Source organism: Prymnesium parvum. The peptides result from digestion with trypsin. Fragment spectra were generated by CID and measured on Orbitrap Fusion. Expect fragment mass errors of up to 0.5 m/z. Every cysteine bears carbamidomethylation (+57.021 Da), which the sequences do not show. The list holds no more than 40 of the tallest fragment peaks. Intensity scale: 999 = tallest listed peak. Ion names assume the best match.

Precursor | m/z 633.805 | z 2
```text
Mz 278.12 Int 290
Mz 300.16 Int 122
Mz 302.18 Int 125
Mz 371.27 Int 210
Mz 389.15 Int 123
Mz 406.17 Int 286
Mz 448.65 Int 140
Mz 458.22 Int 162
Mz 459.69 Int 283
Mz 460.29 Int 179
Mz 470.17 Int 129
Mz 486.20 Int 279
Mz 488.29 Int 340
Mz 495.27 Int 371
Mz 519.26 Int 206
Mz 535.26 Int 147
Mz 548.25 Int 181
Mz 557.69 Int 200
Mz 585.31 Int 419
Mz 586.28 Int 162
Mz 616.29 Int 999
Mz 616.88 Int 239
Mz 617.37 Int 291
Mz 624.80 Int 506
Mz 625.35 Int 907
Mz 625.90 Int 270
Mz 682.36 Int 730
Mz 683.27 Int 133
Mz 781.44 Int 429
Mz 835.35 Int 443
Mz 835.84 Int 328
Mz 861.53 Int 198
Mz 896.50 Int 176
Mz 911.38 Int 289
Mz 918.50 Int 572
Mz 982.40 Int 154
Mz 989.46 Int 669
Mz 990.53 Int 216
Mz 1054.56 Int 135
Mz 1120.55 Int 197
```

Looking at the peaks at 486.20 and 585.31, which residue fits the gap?
The two peaks differ by 99.11; this matches valine (V), residue mass 99.07.

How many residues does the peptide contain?
Length: 11 residues.

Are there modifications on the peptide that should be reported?
Nope.

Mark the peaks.
- b2, 278.12
- y4-NH3, 389.15
- y4, 406.17
- a4, 458.22
- y8 2+, 459.69
- b4, 486.20
- y9 2+, 495.27
- y5, 535.26
- b5, 585.31
- b5 M+1, 586.28
- prec-H2O 2+, 624.80
- y6, 682.36
- y6 M+1, 683.27
- y7, 781.44
- b7, 861.53
- y8, 918.50
- y9, 989.46
- y9 M+1, 990.53
- b10, 1120.55

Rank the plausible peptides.
YNAHVFETSAK
Est. probability: 99%
Could also be: none close

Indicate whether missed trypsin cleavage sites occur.
None were missed.

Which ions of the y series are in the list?
y4, y5, y6, y7, y8 and y9.